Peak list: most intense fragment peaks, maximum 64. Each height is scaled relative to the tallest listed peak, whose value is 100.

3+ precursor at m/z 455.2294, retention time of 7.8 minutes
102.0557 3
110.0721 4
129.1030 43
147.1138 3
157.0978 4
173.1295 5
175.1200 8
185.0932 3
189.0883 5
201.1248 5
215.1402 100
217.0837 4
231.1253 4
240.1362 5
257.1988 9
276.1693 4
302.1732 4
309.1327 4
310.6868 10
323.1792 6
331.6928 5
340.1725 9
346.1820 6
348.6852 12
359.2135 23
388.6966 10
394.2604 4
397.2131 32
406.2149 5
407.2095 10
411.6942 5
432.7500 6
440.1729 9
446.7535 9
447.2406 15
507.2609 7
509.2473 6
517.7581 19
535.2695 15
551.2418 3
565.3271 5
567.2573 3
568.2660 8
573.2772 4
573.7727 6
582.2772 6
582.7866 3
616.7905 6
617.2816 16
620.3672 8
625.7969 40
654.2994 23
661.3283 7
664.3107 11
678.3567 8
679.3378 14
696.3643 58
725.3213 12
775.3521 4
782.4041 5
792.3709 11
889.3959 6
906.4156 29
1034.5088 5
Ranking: {"ISEKNQEQMTR": "confident"}
Modified residues: none | Chemical formula: C54H94N18O21S | Mass error: +7.5 ppm | Share of listed intensity explained: 30% | Bond coverage: 10 of 10 | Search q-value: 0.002 | Observed mass: 1362.666 Da | Residues the ladder does not order: none
Labelled peaks:
| m/z | ion |
|---|---|
| 102.0557 | immonium E |
| 173.1295 | a2 |
| 175.1200 | y1 |
| 201.1248 | b2 |
| 276.1693 | y2 |
| 302.1732 | a3 |
| 407.2095 | y3 |
| 509.2473 | y8-NH3^2 |
| 517.7581 | y8^2 |
| 535.2695 | y4 |
| 573.2772 | y9-H2O^2 |
| 573.7727 | y9-NH3^2 |
| 582.2772 | y9^2 |
| 616.7905 | y10-H2O^2 |
| 617.2816 | y10-NH3^2 |
| 625.7969 | y10^2 |
| 664.3107 | y5 |
| 775.3521 | y6-NH3 |
| 792.3709 | y6 |
| 889.3959 | y7-NH3 |
| 906.4156 | y7 |
| 1034.5088 | y8 |

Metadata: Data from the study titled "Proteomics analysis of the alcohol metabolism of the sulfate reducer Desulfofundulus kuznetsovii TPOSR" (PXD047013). Sample origin: Desulfofundulus sp. TPOSR. Recorded for this sample: strain: TPOSR (DSM 110707); genome: GCF_011393055.1; material: cells; treatment: methanol (20 mM) as electron donor; time: mid-exponential phase. Proteins were subjected to digestion with trypsin. Peptides were fragmented with HCD and the spectra were recorded on Orbitrap Exploris 480.